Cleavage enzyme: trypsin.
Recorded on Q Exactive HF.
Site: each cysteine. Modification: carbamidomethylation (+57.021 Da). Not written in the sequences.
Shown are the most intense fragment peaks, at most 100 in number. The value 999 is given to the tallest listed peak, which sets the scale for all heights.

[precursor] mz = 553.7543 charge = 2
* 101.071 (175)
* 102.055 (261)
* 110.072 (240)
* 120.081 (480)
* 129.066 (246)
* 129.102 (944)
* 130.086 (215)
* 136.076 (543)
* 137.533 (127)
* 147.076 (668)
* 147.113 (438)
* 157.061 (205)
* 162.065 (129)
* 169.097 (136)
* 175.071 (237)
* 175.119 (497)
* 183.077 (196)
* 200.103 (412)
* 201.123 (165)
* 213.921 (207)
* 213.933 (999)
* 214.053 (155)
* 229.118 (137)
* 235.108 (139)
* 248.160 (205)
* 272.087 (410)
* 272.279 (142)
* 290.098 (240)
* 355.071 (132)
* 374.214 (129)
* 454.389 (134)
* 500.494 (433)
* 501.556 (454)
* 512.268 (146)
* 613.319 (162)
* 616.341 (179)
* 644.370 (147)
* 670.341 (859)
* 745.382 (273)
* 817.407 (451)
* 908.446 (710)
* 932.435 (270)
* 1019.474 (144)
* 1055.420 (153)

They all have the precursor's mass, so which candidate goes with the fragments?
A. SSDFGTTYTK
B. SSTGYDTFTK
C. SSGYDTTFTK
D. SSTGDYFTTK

A: SSDFGTTYTK.

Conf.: 0.99
Peak assignments: y1-H2O 129.102; y6 670.341; a2 147.076; imm. Y 136.076; imm. F 120.081; y7 817.407; y1 147.113; b3-H2O 272.087; y8 932.435; b3 290.098; b2 175.071; y1-NH3 130.086; b2-H2O 157.061; y2 248.160; y5 613.319; y4 512.268; y9 1019.474
Further peaks fit a co-eluting peptide: AQYEEIAQR (2+), giving y1 175.119; b2 200.103; y3 374.214; y5 616.341; y6 745.382; y7 908.446